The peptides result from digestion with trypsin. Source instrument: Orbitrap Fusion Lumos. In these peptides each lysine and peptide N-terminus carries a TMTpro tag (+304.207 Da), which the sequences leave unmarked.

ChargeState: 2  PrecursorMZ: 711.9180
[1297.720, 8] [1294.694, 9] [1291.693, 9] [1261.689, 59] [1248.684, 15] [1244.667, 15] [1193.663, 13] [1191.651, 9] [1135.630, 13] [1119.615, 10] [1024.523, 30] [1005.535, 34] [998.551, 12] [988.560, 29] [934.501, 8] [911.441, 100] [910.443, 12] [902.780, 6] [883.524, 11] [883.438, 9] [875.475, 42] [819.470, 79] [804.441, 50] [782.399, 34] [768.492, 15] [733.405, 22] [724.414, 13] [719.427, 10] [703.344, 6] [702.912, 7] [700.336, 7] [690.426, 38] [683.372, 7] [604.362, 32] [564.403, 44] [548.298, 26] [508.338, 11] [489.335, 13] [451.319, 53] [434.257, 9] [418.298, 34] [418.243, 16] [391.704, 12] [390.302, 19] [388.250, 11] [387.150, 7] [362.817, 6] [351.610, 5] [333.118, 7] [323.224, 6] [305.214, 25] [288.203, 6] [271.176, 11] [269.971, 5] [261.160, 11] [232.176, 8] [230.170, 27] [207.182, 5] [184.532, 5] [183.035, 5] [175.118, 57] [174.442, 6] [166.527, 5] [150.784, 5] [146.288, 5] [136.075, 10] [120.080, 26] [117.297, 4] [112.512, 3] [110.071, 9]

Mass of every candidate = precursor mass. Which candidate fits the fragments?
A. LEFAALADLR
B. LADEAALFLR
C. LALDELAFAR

Result: B, LADEAALFLR. How many b and y ions match? 5 for A, 14 for B and 5 for C.

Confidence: 99%
Fragment ions:
120.080  immonium F
175.118  y(1)
261.160  int(LF)
271.176  y(2)-NH3
288.203  y(2)
305.214  tag ion
387.150  int(ADEA)
390.302  a(1)
418.243  y(3)-NH3
418.298  b(1)
489.335  b(2)
604.362  b(3)
690.426  y(6)
702.912  prec-H2O++
733.405  b(4)
804.441  b(5)
819.470  y(7)
875.475  b(6)
934.501  y(8)
988.560  b(7)
1005.535  y(9)
1135.630  b(8)